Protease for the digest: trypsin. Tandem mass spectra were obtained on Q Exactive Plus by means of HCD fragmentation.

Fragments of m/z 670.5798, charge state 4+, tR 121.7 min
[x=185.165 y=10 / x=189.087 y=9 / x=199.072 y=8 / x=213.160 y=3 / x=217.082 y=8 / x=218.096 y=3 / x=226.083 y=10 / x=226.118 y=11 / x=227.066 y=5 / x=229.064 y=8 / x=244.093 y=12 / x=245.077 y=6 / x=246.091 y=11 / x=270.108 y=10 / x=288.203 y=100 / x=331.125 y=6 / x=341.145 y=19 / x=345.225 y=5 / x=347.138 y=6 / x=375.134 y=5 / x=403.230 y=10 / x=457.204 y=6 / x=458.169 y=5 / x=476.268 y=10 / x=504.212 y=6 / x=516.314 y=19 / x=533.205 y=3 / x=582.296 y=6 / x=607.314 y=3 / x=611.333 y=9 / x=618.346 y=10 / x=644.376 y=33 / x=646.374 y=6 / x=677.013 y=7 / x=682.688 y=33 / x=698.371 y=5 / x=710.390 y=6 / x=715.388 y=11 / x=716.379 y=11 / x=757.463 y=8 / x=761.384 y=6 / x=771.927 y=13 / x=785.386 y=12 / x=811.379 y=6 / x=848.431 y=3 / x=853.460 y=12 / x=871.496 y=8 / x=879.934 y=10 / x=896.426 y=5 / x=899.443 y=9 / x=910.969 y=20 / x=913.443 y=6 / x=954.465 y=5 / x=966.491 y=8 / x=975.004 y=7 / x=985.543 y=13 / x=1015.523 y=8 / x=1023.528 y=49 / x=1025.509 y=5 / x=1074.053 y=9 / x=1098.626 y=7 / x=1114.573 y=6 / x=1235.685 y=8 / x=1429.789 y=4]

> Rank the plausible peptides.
{"ASENMTPQDYIGHHLNNLQLDLR": "99%"}

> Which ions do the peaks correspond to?
288.203 -> y2; 1023.528 -> y17^2; 682.688 -> y17^3; 644.376 -> y5; 910.969 -> y15^2; 516.314 -> y4; 341.145 -> int(PQD); 771.927 -> y13^2; 985.543 -> y8; 244.093 -> int(EN); 853.460 -> y14^2; 226.118 -> int(PQ); 715.388 -> y12^2; 246.091 -> int(NM); 270.108 -> b3-H2O; 403.230 -> y3; 226.083 -> int(EN-H2O); 618.346 -> y10^2; 189.087 -> int(SE-CO); 1074.053 -> y18^2; 199.072 -> int(SE-H2O); 1235.685 -> y10; 217.082 -> int(SE); 966.491 -> y16-NH3^2; 871.496 -> y7; 757.463 -> y6; 1098.626 -> y9; 975.004 -> y16^2; 331.125 -> int(SEN); 347.138 -> int(NMT); 504.212 -> int(PQDY); 375.134 -> int(ENM); 218.096 -> int(NM-CO); 533.205 -> b5

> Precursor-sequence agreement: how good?
m/z (calc) = 670.5791; error = +1.1 ppm.

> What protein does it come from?
ATP synthase subunit a (atpB, P0AB99, Escherichia coli), residues 2 to 24.

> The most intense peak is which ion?
m/z 288.203 is identified as y2, representing the last 2 residues (LR), charge 1+.

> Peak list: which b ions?
b5.